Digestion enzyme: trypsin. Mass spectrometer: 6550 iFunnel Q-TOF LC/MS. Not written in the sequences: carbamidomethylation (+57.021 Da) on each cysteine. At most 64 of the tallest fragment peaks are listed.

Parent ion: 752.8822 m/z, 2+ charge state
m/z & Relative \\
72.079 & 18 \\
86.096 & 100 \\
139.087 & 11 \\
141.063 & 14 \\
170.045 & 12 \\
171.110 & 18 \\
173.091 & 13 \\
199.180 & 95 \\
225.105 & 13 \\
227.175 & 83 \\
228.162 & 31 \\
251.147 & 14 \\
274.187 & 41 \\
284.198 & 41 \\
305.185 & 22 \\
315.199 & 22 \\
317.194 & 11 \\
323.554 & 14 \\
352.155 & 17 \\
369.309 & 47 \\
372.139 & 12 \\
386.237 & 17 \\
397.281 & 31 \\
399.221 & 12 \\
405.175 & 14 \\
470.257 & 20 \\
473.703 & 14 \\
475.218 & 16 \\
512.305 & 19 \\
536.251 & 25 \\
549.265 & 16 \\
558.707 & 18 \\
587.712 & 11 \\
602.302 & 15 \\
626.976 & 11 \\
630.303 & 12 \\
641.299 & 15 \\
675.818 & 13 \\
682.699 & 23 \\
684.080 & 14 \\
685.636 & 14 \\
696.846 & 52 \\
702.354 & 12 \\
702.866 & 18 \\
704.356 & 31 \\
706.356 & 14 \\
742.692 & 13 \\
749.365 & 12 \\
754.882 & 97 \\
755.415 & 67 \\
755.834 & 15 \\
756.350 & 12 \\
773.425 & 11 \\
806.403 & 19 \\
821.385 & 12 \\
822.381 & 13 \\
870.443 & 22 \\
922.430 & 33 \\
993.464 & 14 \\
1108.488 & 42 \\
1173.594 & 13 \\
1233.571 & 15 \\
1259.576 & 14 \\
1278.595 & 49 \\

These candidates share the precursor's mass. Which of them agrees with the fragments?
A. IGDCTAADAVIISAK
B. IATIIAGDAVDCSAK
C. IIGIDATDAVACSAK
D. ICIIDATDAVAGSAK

IIGIDATDAVACSAK, choice C.

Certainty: 99%
Peaks accounted for: V immonium (72.079), L/I immonium (86.096), a2 (199.180), b2 (227.175), b3 (284.198), y3 (305.185), b4 (397.281), int. IGID (399.221), b5 (512.305), y5 (536.251), y7 (706.356), y8 (821.385), b9 (870.443), y9 (922.430), y10 (993.464), y11 (1108.488), y13 (1278.595)